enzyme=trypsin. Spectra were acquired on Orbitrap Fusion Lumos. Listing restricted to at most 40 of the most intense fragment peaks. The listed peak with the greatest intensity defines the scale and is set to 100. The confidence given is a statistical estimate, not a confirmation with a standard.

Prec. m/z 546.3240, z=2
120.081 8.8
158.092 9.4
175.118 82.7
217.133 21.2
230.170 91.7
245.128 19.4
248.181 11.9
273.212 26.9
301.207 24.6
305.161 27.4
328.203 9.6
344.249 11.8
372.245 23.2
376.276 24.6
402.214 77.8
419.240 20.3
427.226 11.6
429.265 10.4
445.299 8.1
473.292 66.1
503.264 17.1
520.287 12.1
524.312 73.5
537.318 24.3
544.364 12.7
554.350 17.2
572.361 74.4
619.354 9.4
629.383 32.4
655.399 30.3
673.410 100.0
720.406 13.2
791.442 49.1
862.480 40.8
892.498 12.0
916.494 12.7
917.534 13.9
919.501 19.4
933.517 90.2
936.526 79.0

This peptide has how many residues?
Its length is 8 residues.

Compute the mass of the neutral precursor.
(m/z − 1.00728) × 2 = 1090.633 Da.

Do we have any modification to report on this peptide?
Yes; a TMT 6/10/11-plex tag on the N-terminus.

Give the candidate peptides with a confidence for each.
1. [TMT6plex]-AATVTPFR	0.99

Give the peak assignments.
175.118: y1 | 419.240: y3 | 520.287: y4 | 619.354: y5 | 720.406: y6 | 791.442: y7 | 301.207: b1 | 372.245: b2 | 473.292: b3 | 572.361: b4 | 673.410: b5 | 917.534: b7 | 158.092: y1-NH3 | 305.161: y2-NH3 | 402.214: y3-NH3 | 503.264: y4-NH3 | 554.350: b4-H2O | 655.399: b5-H2O | 273.212: a1 | 344.249: a2 | 445.299: a3 | 544.364: a4 | 537.318: parent-H2O²⁺ | 217.133: PF-CO internal | 245.128: PF internal | 120.081: Imm-F | 230.170: cleaved tag

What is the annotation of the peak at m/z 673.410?
m/z 673.410 is labelled b5, which refers to the first 5 residues (AATVT), charge 1+.

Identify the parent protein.
NAD(P) transhydrogenase, mitochondrial (NNT, A0A8C0MHR1), residues 481 to 488.

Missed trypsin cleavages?
No missed sites.